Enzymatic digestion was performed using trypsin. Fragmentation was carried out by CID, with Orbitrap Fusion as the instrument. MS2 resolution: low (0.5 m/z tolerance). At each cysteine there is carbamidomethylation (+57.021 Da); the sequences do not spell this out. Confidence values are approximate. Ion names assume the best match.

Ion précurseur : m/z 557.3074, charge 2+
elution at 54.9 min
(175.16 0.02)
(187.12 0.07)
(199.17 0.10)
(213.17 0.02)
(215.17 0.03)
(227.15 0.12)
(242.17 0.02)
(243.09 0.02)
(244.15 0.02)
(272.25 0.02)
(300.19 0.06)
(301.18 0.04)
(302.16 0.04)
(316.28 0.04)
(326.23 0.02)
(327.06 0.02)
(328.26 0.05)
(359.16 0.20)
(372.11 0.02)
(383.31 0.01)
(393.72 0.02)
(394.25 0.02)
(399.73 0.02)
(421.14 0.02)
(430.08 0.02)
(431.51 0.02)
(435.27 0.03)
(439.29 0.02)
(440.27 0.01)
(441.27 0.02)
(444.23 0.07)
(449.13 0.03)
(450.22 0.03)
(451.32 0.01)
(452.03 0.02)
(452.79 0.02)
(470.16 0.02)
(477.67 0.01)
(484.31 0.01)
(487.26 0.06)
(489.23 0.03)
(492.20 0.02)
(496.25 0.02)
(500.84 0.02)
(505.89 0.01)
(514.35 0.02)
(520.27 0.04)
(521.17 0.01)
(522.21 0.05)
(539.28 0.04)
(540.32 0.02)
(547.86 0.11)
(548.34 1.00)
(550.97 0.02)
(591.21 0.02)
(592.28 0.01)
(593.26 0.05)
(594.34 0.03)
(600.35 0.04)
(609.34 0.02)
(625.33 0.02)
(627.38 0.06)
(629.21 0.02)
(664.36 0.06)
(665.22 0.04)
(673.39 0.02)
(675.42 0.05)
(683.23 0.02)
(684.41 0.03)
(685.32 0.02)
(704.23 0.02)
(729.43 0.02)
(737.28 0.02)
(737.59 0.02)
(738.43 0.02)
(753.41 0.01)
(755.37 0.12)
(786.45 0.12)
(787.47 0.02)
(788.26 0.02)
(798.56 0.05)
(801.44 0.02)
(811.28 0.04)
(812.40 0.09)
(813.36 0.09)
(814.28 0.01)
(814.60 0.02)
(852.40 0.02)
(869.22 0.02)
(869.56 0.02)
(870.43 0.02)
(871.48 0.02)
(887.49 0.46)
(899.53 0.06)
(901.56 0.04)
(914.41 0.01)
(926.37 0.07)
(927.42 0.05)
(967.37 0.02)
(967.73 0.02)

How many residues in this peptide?
It contains 10 residues.

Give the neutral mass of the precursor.
Take the m/z, subtract 1.00728, multiply what remains by 2, and you get 1112.600 Da.

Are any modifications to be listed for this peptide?
No.

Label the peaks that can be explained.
[(359.16, "y3 +PDK"), (487.26, "y4 +Q"), (600.35, "y5 +L"), (729.43, "y6 +E"), (786.45, "y7 +G"), (887.49, "y8 +T"), (227.15, "b2 +LL"), (328.26, "b3 +T"), (514.35, "b5 +GE"), (627.38, "b6 +L"), (755.37, "b7 +Q"), (870.43, "y8-NH3"), (199.17, "a2"), (300.19, "a3"), (548.34, "precursor-H2O^2"), (787.47, "y7+i")]

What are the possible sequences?
- LLTGELQPDK (confident)

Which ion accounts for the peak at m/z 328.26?
At m/z 328.26: b3, corresponding to the first 3 residues (LLT), charge 1+.

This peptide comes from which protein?
ABC transporter domain-containing protein (AB1Y20_005877, A0AB34J0P1), residues 707 to 716.

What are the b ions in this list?
b2, b3, b5, b6 and b7.

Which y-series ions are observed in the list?
y3, y4, y5, y6, y7 and y8.